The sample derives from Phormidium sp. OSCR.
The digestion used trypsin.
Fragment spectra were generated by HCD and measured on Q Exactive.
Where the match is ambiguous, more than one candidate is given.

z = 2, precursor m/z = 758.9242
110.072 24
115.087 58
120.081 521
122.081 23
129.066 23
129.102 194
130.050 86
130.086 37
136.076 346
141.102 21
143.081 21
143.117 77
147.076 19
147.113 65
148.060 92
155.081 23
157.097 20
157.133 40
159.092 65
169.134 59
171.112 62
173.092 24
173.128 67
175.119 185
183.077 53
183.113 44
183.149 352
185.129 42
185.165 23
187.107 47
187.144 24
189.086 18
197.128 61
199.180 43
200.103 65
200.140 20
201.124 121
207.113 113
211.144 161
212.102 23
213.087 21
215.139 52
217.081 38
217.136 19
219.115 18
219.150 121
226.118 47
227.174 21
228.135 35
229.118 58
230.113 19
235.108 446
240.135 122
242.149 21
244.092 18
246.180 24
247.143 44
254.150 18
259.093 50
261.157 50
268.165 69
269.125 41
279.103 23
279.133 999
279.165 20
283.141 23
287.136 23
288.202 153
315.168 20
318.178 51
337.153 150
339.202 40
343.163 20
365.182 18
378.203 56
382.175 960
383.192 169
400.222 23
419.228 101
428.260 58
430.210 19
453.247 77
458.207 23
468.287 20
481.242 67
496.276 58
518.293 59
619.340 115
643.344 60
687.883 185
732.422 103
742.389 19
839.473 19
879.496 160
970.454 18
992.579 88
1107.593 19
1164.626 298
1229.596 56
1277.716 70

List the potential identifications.
AAPLGDLFITVTGNK
Reliability: near certain

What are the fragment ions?
115.087 a2
120.081 imm(F)
129.102 y1-H2O
130.086 y1-NH3
143.081 b2
147.113 y1
240.135 b3
261.157 y2
268.165 int. PLG
318.178 y3
339.202 int. APLG
383.192 int. PLGD
419.228 y4
496.276 int. PLGDL
518.293 y5
619.340 y6
643.344 int. PLGDLF
687.883 y13²⁺
732.422 y7
879.496 y8
992.579 y9
1107.593 y10
1164.626 y11
1277.716 y12

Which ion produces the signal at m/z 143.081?
Assignment for m/z 143.081: b2, i.e. the first 2 residues (AA), charge 1+.

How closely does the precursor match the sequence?
The theoretical value, m/z 758.9221, yields a relative error of +2.7 ppm.

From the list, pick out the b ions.
b2 and b3.

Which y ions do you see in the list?
y1, y2, y3, y4, y5, y6, y7, y8, y9, y10, y11, y12 and y13.